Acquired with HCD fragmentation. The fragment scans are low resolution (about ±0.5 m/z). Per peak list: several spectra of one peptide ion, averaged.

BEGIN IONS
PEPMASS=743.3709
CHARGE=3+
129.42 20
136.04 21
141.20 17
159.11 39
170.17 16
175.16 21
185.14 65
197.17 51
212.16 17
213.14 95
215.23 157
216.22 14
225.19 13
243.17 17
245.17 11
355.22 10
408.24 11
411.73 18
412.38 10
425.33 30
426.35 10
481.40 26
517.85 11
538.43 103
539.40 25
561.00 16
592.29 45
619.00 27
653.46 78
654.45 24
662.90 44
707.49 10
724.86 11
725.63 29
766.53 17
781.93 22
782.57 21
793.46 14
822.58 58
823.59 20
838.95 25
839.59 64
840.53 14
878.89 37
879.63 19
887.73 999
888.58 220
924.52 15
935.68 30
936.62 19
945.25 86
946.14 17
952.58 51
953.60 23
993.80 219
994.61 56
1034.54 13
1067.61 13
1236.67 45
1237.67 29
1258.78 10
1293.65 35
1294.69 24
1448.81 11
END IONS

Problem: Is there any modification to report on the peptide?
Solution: No, none.

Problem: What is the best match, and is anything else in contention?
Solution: ELPDPNLRPEDLWDIYSR, 99%

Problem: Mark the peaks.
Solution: 175.16: y(1), 425.33: y(3), 213.14: y(3)(2+), 538.43: y(4), 653.46: y(5), 839.59: y(6), 952.58: y(7), 1293.65: y(10), 725.63: y(11)(2+), 781.93: y(12)(2+), 838.95: y(13)(2+), 887.73: y(14)(2+), 592.29: y(14)(3+), 945.25: y(15)(2+), 993.80: y(16)(2+), 662.90: y(16)(3+), 935.68: b(8), 822.58: y(6)-17, 215.23: a(2), 159.11: imm W, 426.35: y(3) iso1, 539.40: y(4) iso1, 654.45: y(5) iso1, 823.59: y(6)-17 iso1, 840.53: y(6) iso1, 936.62: b(8) iso1, 953.60: y(7) iso1, 1294.69: y(10) iso1